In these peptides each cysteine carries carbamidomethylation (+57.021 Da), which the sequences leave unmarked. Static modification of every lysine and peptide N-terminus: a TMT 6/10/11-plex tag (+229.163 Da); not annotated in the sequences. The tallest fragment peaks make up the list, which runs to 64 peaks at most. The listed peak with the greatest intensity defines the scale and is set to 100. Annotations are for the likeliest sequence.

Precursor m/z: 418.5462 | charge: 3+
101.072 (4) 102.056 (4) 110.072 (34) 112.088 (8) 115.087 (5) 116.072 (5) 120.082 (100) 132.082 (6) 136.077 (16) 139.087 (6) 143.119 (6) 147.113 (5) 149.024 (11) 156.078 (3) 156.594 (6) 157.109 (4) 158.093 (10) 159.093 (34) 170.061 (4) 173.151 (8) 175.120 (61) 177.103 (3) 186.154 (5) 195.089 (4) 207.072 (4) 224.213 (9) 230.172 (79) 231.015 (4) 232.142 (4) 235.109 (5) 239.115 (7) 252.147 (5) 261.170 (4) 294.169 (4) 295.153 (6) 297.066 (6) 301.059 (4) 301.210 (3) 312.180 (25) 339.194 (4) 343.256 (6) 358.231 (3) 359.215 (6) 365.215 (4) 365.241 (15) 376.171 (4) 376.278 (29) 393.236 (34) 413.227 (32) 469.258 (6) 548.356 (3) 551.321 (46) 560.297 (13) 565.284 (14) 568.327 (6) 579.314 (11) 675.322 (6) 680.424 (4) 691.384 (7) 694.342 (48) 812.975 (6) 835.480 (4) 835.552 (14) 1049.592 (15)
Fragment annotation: y1 = 175.12 | y2 = 312.18 | y2 2+ = 156.59 | y3 = 413.23 | y4 = 560.30 | y5 = 675.32 | b1 = 393.24 | b2 = 579.31 | b3 = 694.34 | y1-H2O = 157.11 | y1-NH3 = 158.09 | y2-H2O = 294.17 | y2-NH3 = 295.15 | a1 = 365.24 | a2 = 551.32 | int. TH = 239.12 | immonium H = 110.07 | immonium R-NH3 = 112.09 | immonium F = 120.08 | immonium Y = 136.08 | immonium W = 159.09 | tag ion = 230.17
Assignment: YWDFTHR - 0.99
Modified residues: only the fixed ones
Formula: C57[13C]4H81N14[15N]O14
Calculated mass: 1252.6192 Da
Matched intensity: 69%
Protein: Adenosylhomocysteinase (ahcY, Q0KF25)
Taxon: Cupriavidus necator
Neutral mass: 1252.617 Da
Termini: one end was not made by the enzyme
Order not shown by the fragments: none

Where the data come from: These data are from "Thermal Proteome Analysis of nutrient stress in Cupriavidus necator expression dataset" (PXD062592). The sample analysed here came from Cupriavidus necator H16. Recorded for this sample: strain: H16; material: cells. The protease here was trypsin. The mass spectrometer was Q Exactive. Fragments with a clear isotope pattern were recalculated as singly charged ions.